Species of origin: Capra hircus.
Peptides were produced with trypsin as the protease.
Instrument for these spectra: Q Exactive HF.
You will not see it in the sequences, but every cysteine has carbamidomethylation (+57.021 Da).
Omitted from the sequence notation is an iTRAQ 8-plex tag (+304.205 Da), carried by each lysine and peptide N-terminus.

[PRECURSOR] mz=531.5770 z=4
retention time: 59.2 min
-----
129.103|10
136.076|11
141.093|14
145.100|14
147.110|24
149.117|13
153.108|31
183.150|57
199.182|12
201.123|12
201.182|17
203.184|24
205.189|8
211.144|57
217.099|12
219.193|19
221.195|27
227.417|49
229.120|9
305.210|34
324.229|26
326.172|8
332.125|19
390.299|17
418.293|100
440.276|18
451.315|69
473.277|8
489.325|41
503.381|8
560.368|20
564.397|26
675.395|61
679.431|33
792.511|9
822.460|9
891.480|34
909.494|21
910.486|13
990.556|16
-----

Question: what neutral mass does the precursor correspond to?
With 1.00728 as the proton mass, (m/z − 1.00728) × 4 = 2122.279 Da.

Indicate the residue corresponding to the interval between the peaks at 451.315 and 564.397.
It works out to 113.082, which fits leucine or isoleucine (L/I) (residue mass 113.084).

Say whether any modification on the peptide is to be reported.
No modifications to list.

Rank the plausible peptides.
LAADFSVPLIIDIK
Confidence: almost certain, 99%
Close rivals: none

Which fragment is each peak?
m/z 183.150: int(PL-CO)
m/z 211.144: int(PL)
m/z 305.210: whole tag
m/z 324.229: int(PLI)
m/z 390.299: a1
m/z 418.293: b1
m/z 451.315: y1
m/z 489.325: b2
m/z 560.368: b3
m/z 564.397: y2
m/z 675.395: b4
m/z 679.431: y3
m/z 792.511: y4
m/z 822.460: b5
m/z 891.480: b6-H2O
m/z 909.494: b6
m/z 990.556: b7-H2O

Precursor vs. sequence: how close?
m/z (calc) = 531.5789; error = -3.5 ppm.

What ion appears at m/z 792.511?
The peak at m/z 792.511 belongs to y4, i.e. the last 4 residues (IDIK), charge 1+.

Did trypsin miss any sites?
Missed cleavages: none.